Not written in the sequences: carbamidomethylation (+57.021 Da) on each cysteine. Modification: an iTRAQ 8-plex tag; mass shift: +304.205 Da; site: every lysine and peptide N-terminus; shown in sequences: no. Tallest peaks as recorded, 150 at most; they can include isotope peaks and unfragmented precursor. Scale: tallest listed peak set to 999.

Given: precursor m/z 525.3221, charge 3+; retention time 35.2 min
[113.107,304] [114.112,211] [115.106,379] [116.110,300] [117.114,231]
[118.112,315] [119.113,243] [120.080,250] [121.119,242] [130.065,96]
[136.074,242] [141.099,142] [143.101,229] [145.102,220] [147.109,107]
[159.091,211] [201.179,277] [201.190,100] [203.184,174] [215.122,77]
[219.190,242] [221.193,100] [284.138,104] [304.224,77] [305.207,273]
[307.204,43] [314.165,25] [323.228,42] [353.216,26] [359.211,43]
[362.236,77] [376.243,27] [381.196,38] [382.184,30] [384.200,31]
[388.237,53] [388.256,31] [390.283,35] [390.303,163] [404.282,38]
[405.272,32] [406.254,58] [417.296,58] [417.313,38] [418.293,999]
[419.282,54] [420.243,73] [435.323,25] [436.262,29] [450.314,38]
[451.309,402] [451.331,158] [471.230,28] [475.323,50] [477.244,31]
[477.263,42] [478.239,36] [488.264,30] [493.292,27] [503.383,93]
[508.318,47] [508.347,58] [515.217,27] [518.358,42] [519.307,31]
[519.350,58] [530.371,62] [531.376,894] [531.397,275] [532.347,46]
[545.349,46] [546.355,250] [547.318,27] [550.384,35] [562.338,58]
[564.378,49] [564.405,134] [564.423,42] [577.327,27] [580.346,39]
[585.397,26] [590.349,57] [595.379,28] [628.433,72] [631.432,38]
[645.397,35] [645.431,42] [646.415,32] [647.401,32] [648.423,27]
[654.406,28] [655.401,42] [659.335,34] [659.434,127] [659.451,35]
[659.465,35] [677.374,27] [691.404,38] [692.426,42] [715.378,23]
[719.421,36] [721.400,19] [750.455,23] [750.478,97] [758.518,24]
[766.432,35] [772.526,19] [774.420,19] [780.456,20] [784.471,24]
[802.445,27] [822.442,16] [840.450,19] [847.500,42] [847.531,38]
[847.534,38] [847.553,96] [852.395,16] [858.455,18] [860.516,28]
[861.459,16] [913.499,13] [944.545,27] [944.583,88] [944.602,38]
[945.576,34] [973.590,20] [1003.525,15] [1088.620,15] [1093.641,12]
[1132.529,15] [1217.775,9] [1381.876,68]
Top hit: LQLIM[+15.9949]FGK [confident]
PTMs: oxidation on M5
Molecular formula: C59[13C]14H124N16[15N]2O17S
Calculated monoisotopic mass: 1572.9523 Da
Precursor error: -5.0 ppm
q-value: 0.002
Stretches of unproven order: none
Annotation:
  418.293 b1
  451.309 y1
  115.106 tag reporter
  118.112 tag reporter
  113.107 tag reporter
  116.110 tag reporter
  546.355 b2
  119.113 tag reporter
  121.119 tag reporter
  117.114 tag reporter
  114.112 tag reporter
  390.303 a1
  659.434 b3
  508.347 y2
  655.401 y3
  518.358 a2
  631.432 a3
  802.445 y4
  772.526 b4

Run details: Material from Arachis hypogaea was analysed. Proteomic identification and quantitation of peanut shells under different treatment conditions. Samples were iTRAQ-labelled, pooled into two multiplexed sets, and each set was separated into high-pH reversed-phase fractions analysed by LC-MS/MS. Proteolysis: trypsin. Instrument | TripleTOF 5600.